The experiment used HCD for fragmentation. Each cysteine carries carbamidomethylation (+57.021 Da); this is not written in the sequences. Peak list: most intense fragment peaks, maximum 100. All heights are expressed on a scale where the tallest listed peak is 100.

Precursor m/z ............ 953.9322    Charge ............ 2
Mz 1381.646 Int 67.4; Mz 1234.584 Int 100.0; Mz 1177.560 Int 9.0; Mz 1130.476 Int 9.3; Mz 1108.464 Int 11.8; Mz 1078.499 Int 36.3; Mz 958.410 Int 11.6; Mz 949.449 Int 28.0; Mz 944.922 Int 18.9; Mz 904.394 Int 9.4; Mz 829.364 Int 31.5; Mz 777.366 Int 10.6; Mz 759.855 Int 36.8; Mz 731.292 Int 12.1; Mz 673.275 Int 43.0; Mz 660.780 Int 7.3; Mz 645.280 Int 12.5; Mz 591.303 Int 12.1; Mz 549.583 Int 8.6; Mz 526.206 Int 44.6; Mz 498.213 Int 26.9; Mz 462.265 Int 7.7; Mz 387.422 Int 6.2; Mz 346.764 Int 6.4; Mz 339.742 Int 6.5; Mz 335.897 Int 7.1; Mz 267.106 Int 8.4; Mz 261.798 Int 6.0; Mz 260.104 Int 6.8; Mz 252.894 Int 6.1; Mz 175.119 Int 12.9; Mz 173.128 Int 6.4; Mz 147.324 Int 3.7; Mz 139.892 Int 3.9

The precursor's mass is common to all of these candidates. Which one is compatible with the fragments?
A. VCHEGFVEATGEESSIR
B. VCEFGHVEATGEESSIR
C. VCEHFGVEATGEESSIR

VCEHFGVEATGEESSIR, choice C.

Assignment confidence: confident
Annotated peaks:
| m/z | ion |
|---|---|
| 175.119 | y1 |
| 462.265 | y4 |
| 591.303 | y5 |
| 777.366 | y7 |
| 949.449 | y9 |
| 1078.499 | y10 |
| 1177.560 | y11 |
| 1234.584 | y12 |
| 1381.646 | y13 |
| 759.855 | y14++ |
| 904.394 | y16++ |
| 260.104 | b2 |
| 526.206 | b4 |
| 673.275 | b5 |
| 829.364 | b7 |
| 958.410 | b8 |
| 1130.476 | b10 |
| 498.213 | a4 |
| 645.280 | a5 |
| 944.922 | p-H2O++ |
| 267.106 | internal-EH |